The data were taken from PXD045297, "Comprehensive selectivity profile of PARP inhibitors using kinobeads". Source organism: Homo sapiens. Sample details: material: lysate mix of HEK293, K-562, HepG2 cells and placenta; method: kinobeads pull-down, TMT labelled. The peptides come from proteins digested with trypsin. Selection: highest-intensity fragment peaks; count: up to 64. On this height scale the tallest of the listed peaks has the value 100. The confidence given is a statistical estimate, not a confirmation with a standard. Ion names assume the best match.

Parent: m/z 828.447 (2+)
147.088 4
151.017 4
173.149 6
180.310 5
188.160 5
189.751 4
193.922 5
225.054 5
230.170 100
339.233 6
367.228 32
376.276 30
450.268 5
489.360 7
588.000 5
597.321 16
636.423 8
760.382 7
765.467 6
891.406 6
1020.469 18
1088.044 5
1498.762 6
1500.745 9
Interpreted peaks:
- 230.170: whole tag
- 339.233: a1
- 367.228: b1
- 376.276: y1
- 450.268: b2-H2O
- 489.360: y2
- 597.321: b3
- 636.423: y3
- 760.382: b4
- 765.467: y4
- 891.406: b5
- 1020.469: b6
Candidate: [TMT6plex]-HTEYMEFLK[TMT6plex] (confident, 99%)
Elemental formula: C71[13C]8H120N14[15N]2O20S
Explained intensity: 79%
Cleavages seen: 7 of 8
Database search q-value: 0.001
Precursor neutral mass: 1654.879 Da
Residues the ladder does not order: T2-E3